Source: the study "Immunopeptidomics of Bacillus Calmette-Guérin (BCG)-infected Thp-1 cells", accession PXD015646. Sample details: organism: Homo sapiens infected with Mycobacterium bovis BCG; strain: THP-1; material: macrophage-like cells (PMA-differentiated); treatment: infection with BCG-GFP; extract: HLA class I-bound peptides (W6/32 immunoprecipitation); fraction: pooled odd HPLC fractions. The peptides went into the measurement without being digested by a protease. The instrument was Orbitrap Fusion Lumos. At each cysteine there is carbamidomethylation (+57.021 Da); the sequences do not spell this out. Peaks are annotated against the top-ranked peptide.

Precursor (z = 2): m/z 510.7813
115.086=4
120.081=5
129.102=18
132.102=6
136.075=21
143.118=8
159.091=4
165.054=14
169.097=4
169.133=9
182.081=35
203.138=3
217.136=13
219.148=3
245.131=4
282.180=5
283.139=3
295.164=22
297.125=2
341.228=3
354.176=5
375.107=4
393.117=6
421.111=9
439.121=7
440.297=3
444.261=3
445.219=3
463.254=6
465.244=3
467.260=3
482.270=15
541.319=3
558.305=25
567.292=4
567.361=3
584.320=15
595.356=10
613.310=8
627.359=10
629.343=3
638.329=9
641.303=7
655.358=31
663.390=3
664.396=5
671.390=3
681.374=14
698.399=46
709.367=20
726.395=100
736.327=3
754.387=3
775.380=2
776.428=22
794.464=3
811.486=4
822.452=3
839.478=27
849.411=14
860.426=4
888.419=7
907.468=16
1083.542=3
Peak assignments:
mz,ion
182.08,y1
295.16,y2
463.25,y4
776.43,y7
907.47,y8
245.13,b2
444.26,b4
558.31,b5
655.36,b6
726.40,b7
839.48,b8
638.33,b6-NH3
709.37,b7-NH3
822.45,b8-NH3
217.14,a2
627.36,a6
698.40,a7
811.49,a8
169.10,internal PA
282.18,internal PAL
283.14,internal ANP
354.18,internal ANPA
445.22,internal MKAN
136.08,immonium Y
Top hit: IMKANPALY
Probability: 0.99
PTMs: none
Formula: C47H77N11O12S
Calculated monoisotopic mass: 1019.5474 Da
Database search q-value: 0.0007
Order not fixed by the main ion series: K3-A4